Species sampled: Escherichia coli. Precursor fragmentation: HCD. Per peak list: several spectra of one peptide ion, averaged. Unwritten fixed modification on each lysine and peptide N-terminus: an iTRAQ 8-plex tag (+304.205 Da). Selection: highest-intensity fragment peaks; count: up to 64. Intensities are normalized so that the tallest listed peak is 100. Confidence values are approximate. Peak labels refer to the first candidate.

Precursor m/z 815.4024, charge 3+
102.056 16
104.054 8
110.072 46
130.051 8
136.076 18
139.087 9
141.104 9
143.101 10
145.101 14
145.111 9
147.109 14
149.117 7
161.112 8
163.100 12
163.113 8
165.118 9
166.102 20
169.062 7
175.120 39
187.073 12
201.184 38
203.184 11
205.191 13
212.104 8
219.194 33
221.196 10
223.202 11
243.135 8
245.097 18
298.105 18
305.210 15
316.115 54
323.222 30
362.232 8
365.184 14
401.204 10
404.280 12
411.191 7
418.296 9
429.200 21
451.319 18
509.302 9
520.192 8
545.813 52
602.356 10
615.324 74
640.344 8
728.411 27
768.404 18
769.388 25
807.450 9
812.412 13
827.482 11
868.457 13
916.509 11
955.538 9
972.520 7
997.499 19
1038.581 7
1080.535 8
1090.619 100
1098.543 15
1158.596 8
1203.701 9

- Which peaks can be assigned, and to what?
  175.120 y1 | 615.324 y7 | 728.411 y8 | 827.482 y9 | 955.538 y10 | 362.232 b1 | 509.302 b2 | 640.344 b3 | 769.388 b4 | 868.457 b5 | 997.499 b6 | 1098.543 b7 | 1038.581 y11-CH4SO | 1080.535 b7-H2O | 212.104 int. PGG | 520.192 int. PM[+15.9949]M[+15.9949]Q | 102.056 imm E | 104.054 imm M | 305.210 tag ion

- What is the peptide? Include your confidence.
    GFMEVETPM[+15.9949]M[+15.9949]QVIPGGASAR (very strong, 99%)